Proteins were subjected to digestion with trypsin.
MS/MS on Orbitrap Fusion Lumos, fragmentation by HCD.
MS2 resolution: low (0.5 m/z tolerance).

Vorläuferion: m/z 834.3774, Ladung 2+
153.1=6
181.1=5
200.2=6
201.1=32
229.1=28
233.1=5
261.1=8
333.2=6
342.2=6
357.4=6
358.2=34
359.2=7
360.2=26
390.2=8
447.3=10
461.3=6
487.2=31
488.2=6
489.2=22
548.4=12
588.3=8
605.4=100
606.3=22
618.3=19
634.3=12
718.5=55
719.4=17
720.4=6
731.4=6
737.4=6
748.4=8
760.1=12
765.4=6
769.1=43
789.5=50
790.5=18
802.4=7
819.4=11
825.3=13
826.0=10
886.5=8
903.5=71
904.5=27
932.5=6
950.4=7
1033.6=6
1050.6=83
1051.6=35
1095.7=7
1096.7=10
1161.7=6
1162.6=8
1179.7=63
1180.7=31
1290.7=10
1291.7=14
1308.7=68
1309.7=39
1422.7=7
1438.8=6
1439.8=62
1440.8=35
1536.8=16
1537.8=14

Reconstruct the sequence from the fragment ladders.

The precursor appears at m/z 834.3774 with charge 2+; its neutral mass is 1666.740 Da.

y ions: C-terminus first, starting mass water plus a proton (19.018):
y? 333.2: +314.2 = possibly K/Q + W
y? 447.3: +114.1 = N
y? 548.4: +101.1 = T
y? 605.4: +57.0 = G
y? 718.5: +113.1 = L/I
y? 789.5: +71.0 = A
y? 903.5: +114.0 = N
y? 1050.6: +147.1 = F
y? 1179.7: +129.1 = E
y? 1308.7: +129.0 = E
y? 1439.8: +131.1 = M
y? 1536.8: +97.0 = P
What remains between the final y ion and the whole peptide (MH+)? 130.9 = M

b ions in order from the N-terminus, measured from a proton (1.007):
b2 229.1: +228.1 = possibly D + L/I, or E + V, or M + P, or N + N
b3 360.2: +131.1 = M
b4 489.2: +129.0 = E
b5 618.3: +129.1 = E
b6 765.4: +147.1 = F
b8 950.4: +185.0 = possibly A + N, or G + K/Q

These singly charged ions give only part of the sequence: MPMEEFNALGTN[314.2 Da]. Mass does not tell L from I, so L stands for either.

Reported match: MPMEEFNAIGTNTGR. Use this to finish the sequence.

TGR weighs 314.170, for the gap of 314.2.
Peptide mass: 1666.744 Da (calculated).

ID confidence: 99%
Fragment annotation:
a2: 201.1
b2: 229.1
y3: 333.2
b3-H2O: 342.2
b3: 360.2
y4: 447.3
a4: 461.3
b4: 489.2
y5: 548.4
y6-NH3: 588.3
y6: 605.4
y6 isotope: 606.3
b5: 618.3
y7: 718.5
y7 isotope: 719.4
a6: 737.4
y14-H2O^2: 760.1
b6: 765.4
y14^2: 769.1
y8: 789.5
y8 isotope: 790.5
precursor-H2O^2: 825.3
y9-NH3: 886.5
y9: 903.5
y9 isotope: 904.5
b8-H2O: 932.5
b8: 950.4
y10-NH3: 1033.6
y10: 1050.6
y10 isotope: 1051.6
y11-H2O: 1161.7
y11-NH3: 1162.6
y11: 1179.7
y11 isotope: 1180.7
y12-H2O: 1290.7
y12-NH3: 1291.7
y12: 1308.7
y12 isotope: 1309.7
y13-NH3: 1422.7
y13: 1439.8
y13 isotope: 1440.8
y14: 1536.8
y14 isotope: 1537.8